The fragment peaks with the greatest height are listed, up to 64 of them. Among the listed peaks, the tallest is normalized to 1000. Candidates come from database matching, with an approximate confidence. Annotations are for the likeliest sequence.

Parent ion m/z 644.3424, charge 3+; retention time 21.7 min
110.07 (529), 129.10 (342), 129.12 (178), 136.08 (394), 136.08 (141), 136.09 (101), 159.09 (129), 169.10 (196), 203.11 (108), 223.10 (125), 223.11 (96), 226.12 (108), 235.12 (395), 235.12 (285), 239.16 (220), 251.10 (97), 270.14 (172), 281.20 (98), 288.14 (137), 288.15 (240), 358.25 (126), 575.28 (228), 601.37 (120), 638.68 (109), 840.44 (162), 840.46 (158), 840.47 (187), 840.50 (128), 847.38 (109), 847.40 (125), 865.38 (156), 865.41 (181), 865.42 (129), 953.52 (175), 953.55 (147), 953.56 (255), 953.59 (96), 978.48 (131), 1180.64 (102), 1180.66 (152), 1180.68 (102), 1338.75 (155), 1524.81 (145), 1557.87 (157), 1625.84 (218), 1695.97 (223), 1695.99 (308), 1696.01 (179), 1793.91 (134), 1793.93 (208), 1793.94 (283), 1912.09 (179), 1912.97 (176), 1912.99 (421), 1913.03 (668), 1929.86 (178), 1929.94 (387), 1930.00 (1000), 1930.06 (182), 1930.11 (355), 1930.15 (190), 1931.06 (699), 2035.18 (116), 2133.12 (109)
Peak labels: 110.07 H immonium; 136.08 Y immonium; 159.09 W immonium; 235.12 b2; 251.10 y2-H2O; 270.14 PAT internal; 288.14 b3-H2O; 575.28 b5-H2O; 840.44 y16-NH3 2+; 840.46 y7; 847.38 b9-H2O; 865.41 b9; 953.55 y8; 978.48 b10; 1180.66 y11; 1338.75 y13; 1524.81 y14; 1557.87 b15-H2O; 1625.84 y15; 1793.94 y17
Leading candidate: HPATWSAGGIISRIKSYS 99%
Elemental formula: C87H135N25O25 | Precursor error: -0.4 ppm | Explained intensity: 29% | Bond coverage: 9 of 17 | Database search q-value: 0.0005 | Source protein: Tyrosine-protein kinase SYK (SYK, P43405) | Taxon: Homo sapiens

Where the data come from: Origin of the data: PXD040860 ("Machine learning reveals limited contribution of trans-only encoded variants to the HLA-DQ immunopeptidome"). In terms of species, the sample is from Homo sapiens. Prep note: protease digestion skipped. Instrument used: TripleTOF 5600.